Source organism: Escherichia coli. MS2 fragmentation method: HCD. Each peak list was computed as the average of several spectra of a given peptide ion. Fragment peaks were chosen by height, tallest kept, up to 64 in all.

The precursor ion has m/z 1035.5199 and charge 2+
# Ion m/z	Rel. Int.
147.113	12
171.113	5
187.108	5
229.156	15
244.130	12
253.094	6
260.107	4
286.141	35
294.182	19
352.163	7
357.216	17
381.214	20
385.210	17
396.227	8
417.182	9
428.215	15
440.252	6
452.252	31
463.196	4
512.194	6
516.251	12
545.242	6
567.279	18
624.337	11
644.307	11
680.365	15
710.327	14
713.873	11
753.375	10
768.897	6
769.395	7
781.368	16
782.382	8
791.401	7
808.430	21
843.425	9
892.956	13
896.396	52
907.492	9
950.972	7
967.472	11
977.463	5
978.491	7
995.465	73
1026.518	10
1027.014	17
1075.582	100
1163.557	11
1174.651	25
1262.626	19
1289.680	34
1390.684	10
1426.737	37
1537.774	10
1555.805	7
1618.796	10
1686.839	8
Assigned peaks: 147.113 -> y1; 171.113 -> b2; 253.094 -> internal HD; 260.107 -> internal MQ; 286.141 -> b3; 294.182 -> y2; 352.163 -> internal HDV; 357.216 -> a4; 381.214 -> y3; 385.210 -> b4; 396.227 -> internal PAVQ; 417.182 -> internal ADVM; 428.215 -> internal QLDA; 452.252 -> y4; 512.194 -> internal MQHD; 516.251 -> b5; 567.279 -> y5; 624.337 -> internal PAVQLD; 644.307 -> b6; 680.365 -> y6; 713.873 -> y13 2+; 753.375 -> a7; 768.897 -> y14-H2O 2+; 769.395 -> y14-NH3 2+; 781.368 -> b7; 782.382 -> b7 iso1; 791.401 -> y7-NH3; 808.430 -> y7; 843.425 -> y15 2+; 892.956 -> y16 2+; 896.396 -> b8; 907.492 -> y8; 967.472 -> a9; 977.463 -> b9-H2O; 995.465 -> b9; 1026.518 -> prec-H2O 2+; 1027.014 -> prec-NH3 2+; 1075.582 -> y10; 1163.557 -> b11; 1174.651 -> y11; 1262.626 -> b12; 1289.680 -> y12; 1390.684 -> b13; 1426.737 -> y13; 1537.774 -> y14-NH3; 1618.796 -> b15
Peptide: VADVMQHDVPAVQLDASFK
Certainty: very strong
Mods: none | Formula: C91H144N24O29S | Calculated mass: 2069.0252 Da | Share of listed intensity explained: 90% | Bond coverage: 16 of 18 | Stretches of unproven order: V1-A2, P10-A11